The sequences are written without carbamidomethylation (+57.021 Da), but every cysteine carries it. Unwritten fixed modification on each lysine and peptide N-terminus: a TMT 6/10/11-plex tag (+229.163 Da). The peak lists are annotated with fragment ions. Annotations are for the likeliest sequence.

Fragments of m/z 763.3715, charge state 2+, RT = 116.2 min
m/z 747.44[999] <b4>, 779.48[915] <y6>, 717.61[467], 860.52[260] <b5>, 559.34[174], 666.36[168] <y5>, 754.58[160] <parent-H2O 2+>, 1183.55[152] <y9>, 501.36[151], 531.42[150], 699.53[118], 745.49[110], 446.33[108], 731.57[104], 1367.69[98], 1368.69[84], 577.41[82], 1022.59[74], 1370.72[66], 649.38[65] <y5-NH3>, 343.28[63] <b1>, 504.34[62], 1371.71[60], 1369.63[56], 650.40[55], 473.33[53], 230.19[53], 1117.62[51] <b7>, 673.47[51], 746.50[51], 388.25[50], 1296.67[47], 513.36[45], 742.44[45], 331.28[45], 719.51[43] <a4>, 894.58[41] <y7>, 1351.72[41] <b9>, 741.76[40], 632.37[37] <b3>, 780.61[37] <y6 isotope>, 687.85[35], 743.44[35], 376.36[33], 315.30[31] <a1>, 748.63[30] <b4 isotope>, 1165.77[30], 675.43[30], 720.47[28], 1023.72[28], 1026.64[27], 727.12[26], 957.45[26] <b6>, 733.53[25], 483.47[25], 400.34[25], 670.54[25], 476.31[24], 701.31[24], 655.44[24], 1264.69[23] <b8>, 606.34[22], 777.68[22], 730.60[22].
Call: LCQ[Deamidated]DLPCFSR [0.99]
Calculated monoisotopic mass: 1524.7268 Da
Matched intensity: 51%
Bonds covered: 8 of 9
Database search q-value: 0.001
Species: Homo sapiens
Observed mass: 1524.728 Da
Order not fixed by the main ion series: C2-Q3

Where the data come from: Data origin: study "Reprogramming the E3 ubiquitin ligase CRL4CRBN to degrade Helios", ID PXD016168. The sample material stems from Homo sapiens. Sample details: run type: fraction series; strain: Jurkat; material: cells; health: T-cell acute lymphoblastic leukemia cell line; time: 4 hours; tmt channels: vehicle (DMSO) x3, ALV1 1 µM, ALV2 1 µM; fraction: 17. Proteins were cut into peptides with trypsin. Acquisition: CID on Orbitrap Fusion Lumos. MS2 resolution: low (0.5 m/z tolerance).